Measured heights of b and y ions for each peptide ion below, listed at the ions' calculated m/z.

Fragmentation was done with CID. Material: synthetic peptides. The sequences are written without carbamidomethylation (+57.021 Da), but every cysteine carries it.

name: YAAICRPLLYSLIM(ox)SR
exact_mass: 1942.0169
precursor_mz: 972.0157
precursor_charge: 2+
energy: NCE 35
mass: [306.145, 409.186, 419.229, 473.252, 522.270, 529.794, 556.313, 579.260, 604.839, 611.326, 635.354, 654.842, 682.890, 711.384, 722.387, 735.361, 762.905, 767.926, 819.447, 832.413, 841.444, 854.966, 884.960, 885.450, 890.484, 945.497, 998.534, 1058.582, 1111.618, 1208.671, 1221.645, 1308.677, 1364.772, 1421.761, 1524.802, 1534.845, 1681.880, 1708.924, 1768.912, 1779.961]
int: [0.090, 0.041, 0.049, 0.037, 0.055, 0.045, 0.009, 0.063, 0.059, 0.106, 0.125, 0.102, 0.064, 0.171, 0.154, 0.833, 0.056, 0.107, 0.083, 0.095, 0.100, 0.087, 0.092, 0.283, 0.107, 0.279, 0.111, 0.317, 0.029, 1.000, 0.319, 0.137, 0.022, 0.310, 0.008, 0.577, 0.121, 0.010, 0.159, 0.005]
ion: ["b3", "y3", "b4", "b8^2+", "y4", "b9^2+", "y9^2+", "b5", "y10^2+", "b10^2+", "y5", "b11^2+", "y11^2+", "b12^2+", "y6", "b6", "y12^2+", "b13^2+", "y13^2+", "b7", "b14^2+", "y14^2+", "b15^2+", "y7", "y15^2+", "b8", "y8", "b9", "y9", "y10", "b10", "b11", "y11", "b12", "y12", "b13", "b14", "y14", "b15", "y15"]

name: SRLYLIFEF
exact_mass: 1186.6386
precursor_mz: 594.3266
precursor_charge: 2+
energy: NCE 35
mass: [166.086, 244.140, 295.129, 317.190, 357.224, 442.197, 447.266, 511.787, 520.288, 550.811, 555.281, 633.372, 668.365, 746.456, 831.429, 893.524, 944.513, 1022.567]
int: [0.001, 0.018, 0.083, 0.001, 0.015, 0.686, 0.118, 1.000, 0.207, 0.040, 0.174, 0.134, 0.054, 0.992, 0.013, 0.372, 0.030, 0.421]
ion: ["y1", "b2", "y2", "b5^2+", "b3", "y3", "b7^2+", "b8^2+", "b4", "y8^2+", "y4", "b5", "y5", "b6", "y6", "b7", "y7", "b8"]

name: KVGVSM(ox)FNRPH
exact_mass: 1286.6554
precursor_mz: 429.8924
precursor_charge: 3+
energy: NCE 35
mass: [143.100, 156.077, 192.634, 205.119, 228.171, 236.150, 253.130, 262.140, 285.192, 309.668, 383.202, 384.261, 409.192, 409.231, 440.223, 452.708, 471.293, 518.274, 523.274, 530.753, 566.800, 618.328, 670.342, 765.396, 817.377, 879.439, 904.409, 1003.478, 1035.540, 1060.499]
int: [0.001, 0.048, 0.001, 0.002, 0.030, 0.008, 0.093, 0.021, 0.003, 0.005, 0.006, 0.031, 1.000, 1.000, 0.004, 0.173, 0.022, 0.126, 0.187, 0.950, 0.053, 0.043, 0.139, 0.006, 0.012, 0.003, 0.023, 0.001, 0.001, 0.001]
ion: ["b3^2+", "y1", "b4^2+", "y3^2+", "b2", "b5^2+", "y2", "y4^2+", "b3", "b6^2+", "b7^2+", "b4", "y6^2+", "y3", "b8^2+", "y7^2+", "b5", "b9^2+", "y4", "y9^2+", "b10^2+", "b6", "y5", "b7", "y6", "b8", "y7", "y8", "b9", "y9"]

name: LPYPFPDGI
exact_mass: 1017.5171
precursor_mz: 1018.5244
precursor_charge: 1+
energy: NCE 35
mass: [304.150, 374.207, 401.203, 471.260, 548.271, 618.329, 645.324, 715.381, 808.388, 830.408, 887.430, 905.440]
int: [0.004, 0.023, 0.526, 0.015, 0.103, 0.254, 1.000, 0.012, 0.412, 0.291, 0.045, 0.189]
ion: ["y3", "b3", "y4", "b4", "y5", "b5", "y6", "b6", "y7", "b7", "b8", "y8"]

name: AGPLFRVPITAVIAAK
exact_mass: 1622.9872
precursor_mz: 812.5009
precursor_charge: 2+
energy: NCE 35
mass: [289.187, 339.203, 402.271, 419.750, 442.284, 476.292, 486.271, 491.818, 501.340, 526.816, 562.335, 569.869, 572.377, 611.869, 642.372, 643.403, 668.411, 673.424, 699.945, 703.930, 739.448, 741.441, 748.472, 776.982, 786.508, 838.493, 883.561, 951.577, 982.630, 1052.625, 1123.662, 1138.731, 1222.731, 1285.799, 1335.815, 1398.883, 1406.852, 1477.889, 1495.936]
int: [0.093, 0.018, 0.113, 0.011, 0.005, 0.021, 0.021, 0.007, 0.032, 0.097, 1.000, 0.011, 0.032, 0.680, 0.116, 0.034, 0.193, 0.047, 0.009, 0.100, 0.055, 0.193, 0.059, 0.028, 0.010, 0.009, 0.156, 0.147, 0.078, 0.071, 0.234, 0.018, 0.417, 0.013, 0.320, 0.004, 0.273, 0.178, 0.035]
ion: ["y3", "b4", "y4", "b8^2+", "y9^2+", "b9^2+", "b5", "y10^2+", "y5", "b10^2+", "b11^2+", "y11^2+", "y6", "b12^2+", "b6", "y12^2+", "b13^2+", "y7", "y13^2+", "b14^2+", "b15^2+", "b7", "y14^2+", "y15^2+", "y8", "b8", "y9", "b9", "y10", "b10", "b11", "y11", "b12", "y12", "b13", "y13", "b14", "b15", "y14"]

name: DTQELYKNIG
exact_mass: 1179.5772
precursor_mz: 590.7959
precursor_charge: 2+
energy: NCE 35
mass: [189.123, 217.082, 303.166, 345.140, 354.208, 431.261, 439.716, 474.183, 482.759, 496.738, 533.282, 553.280, 587.267, 594.325, 707.409, 750.330, 836.451, 878.425, 964.510, 992.468, 1065.557, 1105.552]
int: [0.026, 0.006, 0.018, 0.012, 0.005, 0.133, 0.008, 0.111, 0.060, 0.386, 0.030, 1.000, 0.001, 0.001, 0.064, 0.154, 0.047, 0.087, 0.009, 0.458, 0.001, 0.001]
ion: ["y2", "b2", "y3", "b3", "y6^2+", "y4", "b7^2+", "b4", "y8^2+", "b8^2+", "y9^2+", "b9^2+", "b5", "y5", "y6", "b6", "y7", "b7", "y8", "b8", "y9", "b9"]

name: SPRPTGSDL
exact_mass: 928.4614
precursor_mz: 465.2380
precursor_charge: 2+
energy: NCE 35
mass: [132.102, 185.092, 219.627, 247.129, 270.150, 298.661, 334.161, 341.193, 342.177, 373.196, 391.182, 399.691, 421.722, 438.246, 492.230, 539.294, 589.283, 596.315, 683.347, 745.384, 798.374, 842.437]
int: [0.012, 0.020, 0.001, 0.165, 0.003, 0.014, 0.020, 0.191, 0.050, 0.040, 0.200, 1.000, 0.052, 0.025, 0.005, 0.103, 0.193, 0.078, 0.264, 0.041, 0.471, 0.003]
ion: ["y1", "b2", "b4^2+", "y2", "b5^2+", "b6^2+", "y3", "b3", "b7^2+", "y7^2+", "y4", "b8^2+", "y8^2+", "b4", "y5", "b5", "y6", "b6", "b7", "y7", "b8", "y8"]

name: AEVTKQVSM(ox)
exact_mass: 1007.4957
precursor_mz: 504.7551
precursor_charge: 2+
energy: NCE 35
mass: [166.053, 201.087, 253.085, 300.155, 329.182, 352.154, 355.181, 401.203, 404.715, 422.232, 469.237, 480.212, 529.298, 608.307, 657.357, 709.355, 756.425, 808.423, 843.457, 937.466]
int: [0.205, 0.635, 0.675, 0.281, 0.008, 0.095, 0.006, 0.229, 0.661, 0.020, 0.087, 0.172, 0.077, 0.357, 0.091, 0.980, 0.986, 1.000, 0.427, 0.001]
ion: ["y1", "b2", "y2", "b3", "b6^2+", "y3", "y6^2+", "b4", "y7^2+", "b8^2+", "y8^2+", "y4", "b5", "y5", "b6", "y6", "b7", "y7", "b8", "y8"]